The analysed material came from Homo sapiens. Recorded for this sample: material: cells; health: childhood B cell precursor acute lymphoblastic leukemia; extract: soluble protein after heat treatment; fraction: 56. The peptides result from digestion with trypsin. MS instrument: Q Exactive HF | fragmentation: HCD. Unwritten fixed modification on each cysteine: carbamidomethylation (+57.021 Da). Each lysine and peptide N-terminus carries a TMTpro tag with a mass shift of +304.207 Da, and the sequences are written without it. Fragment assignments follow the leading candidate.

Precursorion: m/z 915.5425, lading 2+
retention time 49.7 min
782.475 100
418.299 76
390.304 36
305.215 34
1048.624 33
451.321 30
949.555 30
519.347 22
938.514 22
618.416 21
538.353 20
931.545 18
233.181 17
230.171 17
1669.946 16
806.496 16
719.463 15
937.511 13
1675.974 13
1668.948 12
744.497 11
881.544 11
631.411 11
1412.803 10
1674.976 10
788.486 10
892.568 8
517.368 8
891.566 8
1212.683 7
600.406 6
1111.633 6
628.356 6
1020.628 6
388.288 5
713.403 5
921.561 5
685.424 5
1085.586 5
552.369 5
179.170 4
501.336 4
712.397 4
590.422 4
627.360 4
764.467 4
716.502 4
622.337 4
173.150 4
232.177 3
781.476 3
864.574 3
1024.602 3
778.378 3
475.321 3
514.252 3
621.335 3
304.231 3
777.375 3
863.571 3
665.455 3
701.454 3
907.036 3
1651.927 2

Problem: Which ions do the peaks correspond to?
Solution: y1 +K at 451.321, y2 +S at 538.353, y3 +F at 685.424, y4 +P at 782.475, y5 +V at 881.544, y6 +E[+14.0157] at 1024.602, y7 +S at 1111.633, y8 +T at 1212.683, y10 +TV at 1412.803, b1 +I at 418.299, b2 +T at 519.347, b3 +V at 618.416, b4 +T at 719.463, b5 +S at 806.496, b6 +E[+14.0157] at 949.555, b7 +V at 1048.624, y4-H2O at 764.467, b2-H2O at 501.336, b3-H2O at 600.406, b4-H2O at 701.454, b5-H2O at 788.486, b6-H2O at 931.545, a1 at 390.304, a3 at 590.422, a6 at 921.561, a7 at 1020.628, precursor-NH3++ at 907.036, whole tag at 305.215

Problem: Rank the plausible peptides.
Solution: ITVTSE[+14.0157]VPFSK [highly likely, 90%]

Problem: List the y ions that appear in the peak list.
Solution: y1, y2, y3, y4, y5, y6, y7, y8 and y10.

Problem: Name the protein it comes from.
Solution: Large ribosomal subunit protein eL22 (RPL22, P35268), residues 70 to 80.

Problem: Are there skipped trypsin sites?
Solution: Missed sites: 0.